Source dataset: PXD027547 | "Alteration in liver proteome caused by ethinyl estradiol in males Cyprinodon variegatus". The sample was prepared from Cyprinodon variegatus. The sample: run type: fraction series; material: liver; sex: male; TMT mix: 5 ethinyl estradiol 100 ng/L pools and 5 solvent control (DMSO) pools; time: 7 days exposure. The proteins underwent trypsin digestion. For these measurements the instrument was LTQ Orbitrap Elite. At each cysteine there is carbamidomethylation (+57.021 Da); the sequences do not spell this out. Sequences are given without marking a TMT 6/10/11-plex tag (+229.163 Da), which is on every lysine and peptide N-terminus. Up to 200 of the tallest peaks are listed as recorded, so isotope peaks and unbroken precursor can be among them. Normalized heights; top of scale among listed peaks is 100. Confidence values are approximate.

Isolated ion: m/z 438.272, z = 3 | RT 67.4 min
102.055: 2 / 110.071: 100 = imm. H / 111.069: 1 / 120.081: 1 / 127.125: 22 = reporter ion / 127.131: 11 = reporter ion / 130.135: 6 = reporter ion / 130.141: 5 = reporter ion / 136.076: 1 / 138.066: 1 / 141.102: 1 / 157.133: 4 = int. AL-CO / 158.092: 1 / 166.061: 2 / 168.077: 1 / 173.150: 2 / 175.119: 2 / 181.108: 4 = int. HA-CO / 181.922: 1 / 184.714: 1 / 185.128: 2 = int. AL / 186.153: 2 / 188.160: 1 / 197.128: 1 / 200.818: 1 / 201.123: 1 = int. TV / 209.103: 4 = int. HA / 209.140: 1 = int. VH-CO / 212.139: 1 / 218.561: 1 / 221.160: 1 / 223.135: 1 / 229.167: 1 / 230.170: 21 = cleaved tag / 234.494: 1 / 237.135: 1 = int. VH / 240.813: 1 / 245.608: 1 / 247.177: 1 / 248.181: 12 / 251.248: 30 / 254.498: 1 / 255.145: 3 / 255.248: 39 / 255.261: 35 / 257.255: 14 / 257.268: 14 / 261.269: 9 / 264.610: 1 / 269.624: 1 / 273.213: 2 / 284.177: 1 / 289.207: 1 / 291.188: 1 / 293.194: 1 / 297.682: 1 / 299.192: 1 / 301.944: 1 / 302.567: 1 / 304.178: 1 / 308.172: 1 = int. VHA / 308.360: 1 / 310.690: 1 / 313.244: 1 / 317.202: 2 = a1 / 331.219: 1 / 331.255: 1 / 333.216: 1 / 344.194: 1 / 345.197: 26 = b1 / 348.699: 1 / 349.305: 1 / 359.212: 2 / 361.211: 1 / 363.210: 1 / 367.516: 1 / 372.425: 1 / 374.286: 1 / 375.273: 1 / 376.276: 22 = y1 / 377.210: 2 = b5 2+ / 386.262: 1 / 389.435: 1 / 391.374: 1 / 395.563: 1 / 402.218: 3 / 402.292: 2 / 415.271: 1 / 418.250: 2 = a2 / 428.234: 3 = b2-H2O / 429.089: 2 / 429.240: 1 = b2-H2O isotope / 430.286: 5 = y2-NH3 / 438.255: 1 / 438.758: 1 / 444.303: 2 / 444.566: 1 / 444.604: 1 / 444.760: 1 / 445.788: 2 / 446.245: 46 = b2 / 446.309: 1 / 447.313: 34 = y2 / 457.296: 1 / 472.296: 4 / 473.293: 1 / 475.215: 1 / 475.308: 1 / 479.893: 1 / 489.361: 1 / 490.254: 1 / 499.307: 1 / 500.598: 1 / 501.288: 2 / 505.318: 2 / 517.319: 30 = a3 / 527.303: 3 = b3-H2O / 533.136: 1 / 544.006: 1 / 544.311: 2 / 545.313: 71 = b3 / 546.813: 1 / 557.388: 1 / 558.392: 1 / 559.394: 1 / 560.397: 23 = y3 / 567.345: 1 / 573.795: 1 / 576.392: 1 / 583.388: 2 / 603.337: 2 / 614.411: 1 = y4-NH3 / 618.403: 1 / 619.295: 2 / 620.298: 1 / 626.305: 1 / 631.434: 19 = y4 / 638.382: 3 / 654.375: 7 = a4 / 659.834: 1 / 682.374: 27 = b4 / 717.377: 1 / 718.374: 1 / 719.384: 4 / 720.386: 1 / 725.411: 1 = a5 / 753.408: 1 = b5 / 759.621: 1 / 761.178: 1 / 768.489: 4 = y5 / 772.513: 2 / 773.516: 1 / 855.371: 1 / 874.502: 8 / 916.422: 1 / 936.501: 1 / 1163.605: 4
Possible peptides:
#1 N(deam)TVHALAK (0.99)
Formula: C53[13C]8H103N13[15N]2O16
Calculated monoisotopic mass: 1311.7916 Da
Explained intensity: 65%
Residues whose order the peaks leave open: none